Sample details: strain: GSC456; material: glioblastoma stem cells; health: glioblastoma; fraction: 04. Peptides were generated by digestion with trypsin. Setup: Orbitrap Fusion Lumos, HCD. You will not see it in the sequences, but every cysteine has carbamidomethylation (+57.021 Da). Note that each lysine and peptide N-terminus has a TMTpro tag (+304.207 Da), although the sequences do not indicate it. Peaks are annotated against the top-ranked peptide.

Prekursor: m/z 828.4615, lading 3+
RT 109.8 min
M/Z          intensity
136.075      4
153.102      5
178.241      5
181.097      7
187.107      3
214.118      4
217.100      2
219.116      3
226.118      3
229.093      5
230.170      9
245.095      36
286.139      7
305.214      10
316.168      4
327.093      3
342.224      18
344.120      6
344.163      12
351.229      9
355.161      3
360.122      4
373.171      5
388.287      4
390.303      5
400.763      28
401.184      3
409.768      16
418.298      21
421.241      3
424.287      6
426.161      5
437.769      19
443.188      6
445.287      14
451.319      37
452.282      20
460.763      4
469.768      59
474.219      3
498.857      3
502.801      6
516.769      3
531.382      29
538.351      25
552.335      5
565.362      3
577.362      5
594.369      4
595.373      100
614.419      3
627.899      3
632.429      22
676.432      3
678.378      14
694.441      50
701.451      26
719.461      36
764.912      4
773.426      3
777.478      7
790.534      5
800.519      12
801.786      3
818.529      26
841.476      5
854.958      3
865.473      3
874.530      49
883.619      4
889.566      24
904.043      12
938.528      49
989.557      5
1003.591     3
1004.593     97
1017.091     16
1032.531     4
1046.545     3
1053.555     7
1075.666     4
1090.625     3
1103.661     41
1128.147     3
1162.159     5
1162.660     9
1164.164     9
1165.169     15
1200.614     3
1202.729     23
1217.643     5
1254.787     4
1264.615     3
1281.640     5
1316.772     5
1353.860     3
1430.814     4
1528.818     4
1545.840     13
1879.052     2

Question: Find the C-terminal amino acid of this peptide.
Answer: Lysine (K)

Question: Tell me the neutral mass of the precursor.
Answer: The m/z less the proton mass (1.00728), all multiplied by 3, is 2482.363 Da.

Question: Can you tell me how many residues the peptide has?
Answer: Residues: 18.

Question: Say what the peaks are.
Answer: y1 +K (451.319) | y2 +S (538.351) | y3 +G (595.373) | y4 +V (694.441) | y5 +M(ox) (841.476) | y5²⁺ (421.241) | y6 +P (938.528) | y6²⁺ (469.768) | y7 +D (1053.555) | y9 +NN (1281.640) | b1 +L (418.298) | b2 +I (531.382) | b3 +T (632.429) | b4 +S (719.461) | b5 +V (818.529) | b6 +A (889.566) | b7 +D (1004.593) | b8 +V (1103.661) | b9 +V (1202.729) | b10 +N (1316.772) | b11 +N (1430.814) | b12 +D (1545.840) | y3-H2O (577.362) | y4-H2O (676.432) | y5-CH4SO (777.478) | y6-CH4SO (874.530) | y6-CH4SO²⁺ (437.769) | y6-H2O²⁺ (460.763) | y7-CH4SO (989.557) | y9-CH4SO (1217.643) | y9-NH3 (1264.615) | b3-H2O (614.419) | b4-H2O (701.451) | b5-H2O (800.519) | b12-NH3 (1528.818) | a1 (390.303) | a5 (790.534) | a8 (1075.666) | internal-SV (187.107) | internal-VN (214.118) | internal-PM(ox)-CO (217.100) | internal-NN (229.093) | internal-PM(ox) (245.095) | internal-VAD (286.139) | internal-NND (344.120) | internal-PM(ox)V (344.163) | internal-DPM(ox) (360.122) | internal-SVAD (373.171) | internal-PM(ox)VG (401.184) | internal-VNND (443.188) | cleaved tag (305.214)

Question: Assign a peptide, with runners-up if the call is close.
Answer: LITSVADVVNNDPM(ox)VGSK
Reliability: high, 99%
Likely co-fragmented peptide: FPEPQEVVEELKK/3 at m/z 828.82, with b3 (678.378) | y2 (883.619) | b6 (1032.531) | y5 (1254.787) | y6 (1353.860)